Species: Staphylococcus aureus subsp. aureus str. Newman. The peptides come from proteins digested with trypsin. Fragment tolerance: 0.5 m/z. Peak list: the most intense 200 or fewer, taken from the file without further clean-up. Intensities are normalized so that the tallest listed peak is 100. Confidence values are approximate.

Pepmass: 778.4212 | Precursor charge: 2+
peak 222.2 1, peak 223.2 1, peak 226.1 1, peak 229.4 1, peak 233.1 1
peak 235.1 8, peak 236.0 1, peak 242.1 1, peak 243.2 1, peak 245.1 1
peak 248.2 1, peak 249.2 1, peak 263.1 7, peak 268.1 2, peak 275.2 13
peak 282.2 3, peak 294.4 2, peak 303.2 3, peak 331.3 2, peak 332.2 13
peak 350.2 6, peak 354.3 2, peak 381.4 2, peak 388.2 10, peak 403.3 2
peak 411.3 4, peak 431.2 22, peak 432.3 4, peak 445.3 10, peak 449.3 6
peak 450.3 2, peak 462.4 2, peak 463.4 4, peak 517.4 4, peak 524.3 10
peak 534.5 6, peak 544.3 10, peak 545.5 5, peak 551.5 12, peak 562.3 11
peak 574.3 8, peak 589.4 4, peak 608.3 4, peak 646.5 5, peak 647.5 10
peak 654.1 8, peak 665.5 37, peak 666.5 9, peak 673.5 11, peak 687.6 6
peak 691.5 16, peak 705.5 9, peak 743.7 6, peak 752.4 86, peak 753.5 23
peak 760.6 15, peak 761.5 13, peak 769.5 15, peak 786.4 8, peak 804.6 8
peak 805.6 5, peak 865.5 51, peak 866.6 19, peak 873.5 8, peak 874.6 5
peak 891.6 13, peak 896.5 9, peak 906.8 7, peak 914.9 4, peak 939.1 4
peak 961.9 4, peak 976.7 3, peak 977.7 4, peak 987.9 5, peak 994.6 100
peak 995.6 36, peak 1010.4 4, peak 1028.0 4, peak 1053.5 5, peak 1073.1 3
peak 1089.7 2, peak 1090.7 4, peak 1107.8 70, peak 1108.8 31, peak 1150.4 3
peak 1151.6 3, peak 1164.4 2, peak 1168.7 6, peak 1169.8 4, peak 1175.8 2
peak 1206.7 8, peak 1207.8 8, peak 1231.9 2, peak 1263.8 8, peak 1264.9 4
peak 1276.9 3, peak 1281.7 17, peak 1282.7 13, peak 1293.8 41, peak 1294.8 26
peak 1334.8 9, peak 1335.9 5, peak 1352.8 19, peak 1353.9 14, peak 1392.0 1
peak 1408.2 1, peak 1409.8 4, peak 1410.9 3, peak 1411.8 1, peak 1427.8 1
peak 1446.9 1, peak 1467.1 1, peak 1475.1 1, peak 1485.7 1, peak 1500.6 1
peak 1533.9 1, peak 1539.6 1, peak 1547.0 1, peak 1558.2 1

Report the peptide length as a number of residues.
It has 14 residues.

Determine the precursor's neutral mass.
The neutral mass is 1554.828 Da, from (m/z − 1.00728) × 2.

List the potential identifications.
* YVSVIELSNYLAGK [0.99]

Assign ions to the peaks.
| m/z | ion |
|---|---|
| 263.1 | b2 |
| 275.2 | y3 |
| 332.2 | b3-H2O |
| 350.2 | b3 |
| 388.2 | y4 |
| 431.2 | b4-H2O |
| 449.3 | b4 |
| 450.3 | b4 M+1 |
| 544.3 | b5-H2O |
| 551.5 | y5 |
| 562.3 | b5 |
| 647.5 | y12++ or y6-H2O |
| 665.5 | y6 |
| 666.5 | y6 M+1 |
| 673.5 | b6-H2O |
| 691.5 | b6 |
| 752.4 | y7 |
| 753.5 | y7 M+1 |
| 769.5 | parent-H2O++ |
| 804.6 | b7 |
| 805.6 | b7 M+1 |
| 865.5 | y8 |
| 866.6 | y8 M+1 |
| 873.5 | b8-H2O |
| 874.6 | b8-H2O M+1 |
| 891.6 | b8 |
| 976.7 | y9-H2O |
| 994.6 | y9 |
| 995.6 | y9 M+1 |
| 1089.7 | y10-H2O |
| 1090.7 | y10-NH3 |
| 1107.8 | y10 |
| 1108.8 | y10 M+1 |
| 1151.6 | b10-NH3 |
| 1168.7 | b10 |
| 1169.8 | b10 M+1 |
| 1206.7 | y11 |
| 1263.8 | b11-H2O |
| 1264.9 | b11-H2O M+1 |
| 1281.7 | b11 |
| 1282.7 | b11 M+1 |
| 1293.8 | y12 |
| 1294.8 | y12 M+1 |
| 1334.8 | b12-H2O |
| 1335.9 | b12-H2O M+1 |
| 1352.8 | b12 |
| 1353.9 | b12 M+1 |
| 1409.8 | b13 |
| 1410.9 | b13 M+1 |

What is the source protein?
Coproheme decarboxylase (chdC, A6QEP0), residues 104 to 117.

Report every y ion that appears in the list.
y3, y4, y5, y6, y7, y8, y9, y10, y11 and y12.